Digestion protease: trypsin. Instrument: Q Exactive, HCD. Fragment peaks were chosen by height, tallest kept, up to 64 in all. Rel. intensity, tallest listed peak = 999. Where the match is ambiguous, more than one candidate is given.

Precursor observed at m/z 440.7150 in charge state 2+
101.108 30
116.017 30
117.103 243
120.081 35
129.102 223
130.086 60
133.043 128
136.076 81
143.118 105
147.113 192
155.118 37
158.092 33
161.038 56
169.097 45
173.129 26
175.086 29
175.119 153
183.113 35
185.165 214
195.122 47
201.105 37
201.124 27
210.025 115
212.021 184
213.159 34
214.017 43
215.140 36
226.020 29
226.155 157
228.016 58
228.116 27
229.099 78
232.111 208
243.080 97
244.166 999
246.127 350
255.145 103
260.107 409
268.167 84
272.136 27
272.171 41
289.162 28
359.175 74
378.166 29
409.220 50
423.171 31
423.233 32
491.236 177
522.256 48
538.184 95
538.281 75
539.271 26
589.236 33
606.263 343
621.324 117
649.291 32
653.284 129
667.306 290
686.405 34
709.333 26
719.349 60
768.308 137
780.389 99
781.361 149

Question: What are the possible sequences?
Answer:
#1 VC[Carbamidomethyl]VYDPK: 0.99

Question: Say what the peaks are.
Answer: {"y1 +K": 147.113, "y2 +P": 244.166, "y4 +YD": 522.256, "y5 +V": 621.324, "y6 +C[Carbamidomethyl]": 781.361, "b2 +VC[Carbamidomethyl]": 260.107, "b3 +V": 359.175, "y1-18": 129.102, "y1-17": 130.086, "y2-18": 226.155, "a2": 232.111, "internal VYD": 378.166, "internal C[Carbamidomethyl]VY": 423.171, "immonium K": 101.108, "immonium C(cam)": 133.043, "immonium Y": 136.076}

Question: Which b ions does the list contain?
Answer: b2 and b3.

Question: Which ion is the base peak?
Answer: The annotation at m/z 244.166 is y2, which stands for the last 2 residues (PK), charge 1+.

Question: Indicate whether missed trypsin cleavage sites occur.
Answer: No, none.

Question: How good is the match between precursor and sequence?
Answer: The theoretical m/z is 440.7153, which gives an error of -0.7 ppm.